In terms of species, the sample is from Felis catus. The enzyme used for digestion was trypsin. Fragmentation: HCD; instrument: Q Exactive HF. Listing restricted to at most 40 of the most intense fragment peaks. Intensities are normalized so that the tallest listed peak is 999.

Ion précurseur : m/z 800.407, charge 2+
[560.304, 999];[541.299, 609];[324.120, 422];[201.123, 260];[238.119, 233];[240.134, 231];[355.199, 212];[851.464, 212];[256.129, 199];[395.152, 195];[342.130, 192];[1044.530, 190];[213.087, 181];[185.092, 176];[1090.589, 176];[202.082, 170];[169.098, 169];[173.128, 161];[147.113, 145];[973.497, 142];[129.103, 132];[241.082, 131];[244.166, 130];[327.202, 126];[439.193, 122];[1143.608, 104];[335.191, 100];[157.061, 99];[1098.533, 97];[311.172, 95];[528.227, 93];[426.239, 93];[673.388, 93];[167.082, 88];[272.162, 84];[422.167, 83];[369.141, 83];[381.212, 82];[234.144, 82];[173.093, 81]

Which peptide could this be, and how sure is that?
SNPSAVAGNEIPGASTK
How sure: confident, 99%

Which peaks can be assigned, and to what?
y(6) 560.304
int PSA-18 238.119
int PSAV 355.199
int PSA 256.129
y(11) 1044.530
b(2) 202.082
y(1) 147.113
y(10) 973.497
y(1)-18 129.103
b(5)-18 439.193
y(12) 1143.608
y(3) 335.191
y(7) 673.388
b(4)-17 369.141